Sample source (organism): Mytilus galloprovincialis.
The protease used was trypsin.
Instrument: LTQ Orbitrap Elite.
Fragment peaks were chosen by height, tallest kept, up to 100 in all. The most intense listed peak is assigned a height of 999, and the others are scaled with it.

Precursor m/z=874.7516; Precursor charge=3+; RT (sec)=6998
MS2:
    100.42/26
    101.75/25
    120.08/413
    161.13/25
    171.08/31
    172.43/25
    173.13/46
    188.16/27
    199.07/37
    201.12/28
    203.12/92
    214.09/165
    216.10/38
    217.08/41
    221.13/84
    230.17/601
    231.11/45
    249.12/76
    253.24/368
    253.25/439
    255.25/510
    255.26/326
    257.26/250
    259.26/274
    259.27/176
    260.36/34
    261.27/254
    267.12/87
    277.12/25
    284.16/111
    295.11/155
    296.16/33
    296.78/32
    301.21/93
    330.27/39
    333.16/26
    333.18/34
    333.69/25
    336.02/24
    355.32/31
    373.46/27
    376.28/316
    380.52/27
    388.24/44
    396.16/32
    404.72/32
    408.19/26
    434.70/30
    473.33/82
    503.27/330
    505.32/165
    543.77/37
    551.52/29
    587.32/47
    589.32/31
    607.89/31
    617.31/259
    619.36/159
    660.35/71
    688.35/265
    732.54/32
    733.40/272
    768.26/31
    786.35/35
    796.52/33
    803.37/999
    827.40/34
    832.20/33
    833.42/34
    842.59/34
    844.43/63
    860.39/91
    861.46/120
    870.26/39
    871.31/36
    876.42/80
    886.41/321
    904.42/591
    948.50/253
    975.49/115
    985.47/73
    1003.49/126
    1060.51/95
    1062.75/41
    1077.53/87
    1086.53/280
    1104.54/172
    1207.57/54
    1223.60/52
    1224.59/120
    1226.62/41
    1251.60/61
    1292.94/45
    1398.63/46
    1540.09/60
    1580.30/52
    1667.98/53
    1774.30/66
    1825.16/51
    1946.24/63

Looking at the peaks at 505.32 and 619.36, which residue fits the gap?
Measured gap 114.04 versus residue mass 114.04: a match to asparagine (N).

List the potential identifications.
[TMT6plex]-ASDNADTVTFM[Oxidation]FESQNNEK[TMT6plex], 99%

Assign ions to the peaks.
120.08 F immonium
173.13 internal TV-CO
199.07 internal DT-H2O
201.12 internal TV
216.10 internal SQ
217.08 internal DT
221.13 internal TF-CO
230.17 intact tag
231.11 internal TF-H2O
249.12 internal TF
267.12 internal FM[Oxidation]-CO
277.12 internal FE
295.11 internal FM[Oxidation]
301.21 b1
376.28 y1
388.24 b2
396.16 internal TFM[Oxidation]
503.27 b3
505.32 y2
589.32 a4
617.31 b4
619.36 y3
660.35 a5
688.35 b5
733.40 y4
786.35 b6-NH3
803.37 b6
844.43 y5-NH3
861.46 y5
876.42 a7
886.41 b7-H2O
904.42 b7
948.50 y6
975.49 a8
1003.49 b8
1077.53 y7
1086.53 b9-H2O
1104.54 b9
1207.57 y8-NH3
1251.60 b10
1398.63 b11

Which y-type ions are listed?
y1, y2, y3, y4, y5, y6 and y7.

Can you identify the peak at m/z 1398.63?
m/z 1398.63: b11, the first 11 residues (ASDNADTVTFM), charge 1+.

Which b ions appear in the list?
b1, b2, b3, b4, b5, b6, b7, b8, b9, b10 and b11.